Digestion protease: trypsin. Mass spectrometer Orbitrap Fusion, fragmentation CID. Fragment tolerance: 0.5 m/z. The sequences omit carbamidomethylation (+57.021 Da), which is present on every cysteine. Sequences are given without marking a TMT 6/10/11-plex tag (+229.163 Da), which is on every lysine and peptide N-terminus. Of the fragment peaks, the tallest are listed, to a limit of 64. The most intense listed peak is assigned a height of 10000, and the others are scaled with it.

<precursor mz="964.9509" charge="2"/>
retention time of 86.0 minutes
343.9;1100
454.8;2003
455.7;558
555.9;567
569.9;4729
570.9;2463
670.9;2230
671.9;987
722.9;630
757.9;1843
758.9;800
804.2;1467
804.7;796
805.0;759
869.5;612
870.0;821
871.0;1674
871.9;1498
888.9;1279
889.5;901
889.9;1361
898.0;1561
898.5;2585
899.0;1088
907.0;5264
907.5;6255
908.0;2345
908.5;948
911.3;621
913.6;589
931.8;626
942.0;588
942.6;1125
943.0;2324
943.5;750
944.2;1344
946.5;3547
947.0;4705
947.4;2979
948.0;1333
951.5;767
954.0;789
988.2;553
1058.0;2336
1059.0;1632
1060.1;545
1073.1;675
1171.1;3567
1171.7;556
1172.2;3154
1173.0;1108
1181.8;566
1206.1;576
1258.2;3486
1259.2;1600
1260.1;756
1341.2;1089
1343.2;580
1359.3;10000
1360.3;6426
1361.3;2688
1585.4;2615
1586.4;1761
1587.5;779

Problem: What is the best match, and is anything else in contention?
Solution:
1. NDYSYWLSTPEPMP (prob. 95%)

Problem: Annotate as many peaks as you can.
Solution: 343.9 [b1 or y3]; 454.8 [y4-H2O]; 455.7 [y4-H2O M+1]; 569.9 [y5]; 670.9 [y6]; 671.9 [y6 M+1]; 757.9 [y7]; 758.9 [y7 M+1]; 871.0 [y8]; 1058.0 [b6]; 1059.0 [b6 M+1]; 1171.1 [b7]; 1258.2 [b8]; 1259.2 [b8 M+1]; 1341.2 [b9-H2O]; 1359.3 [b9]; 1360.3 [b9 M+1]; 1585.4 [b11 or y13]

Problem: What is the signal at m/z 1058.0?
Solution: Ion: b6. m/z: 1058.0. Corresponds to the first 6 residues (NDYSYW), charge 1+.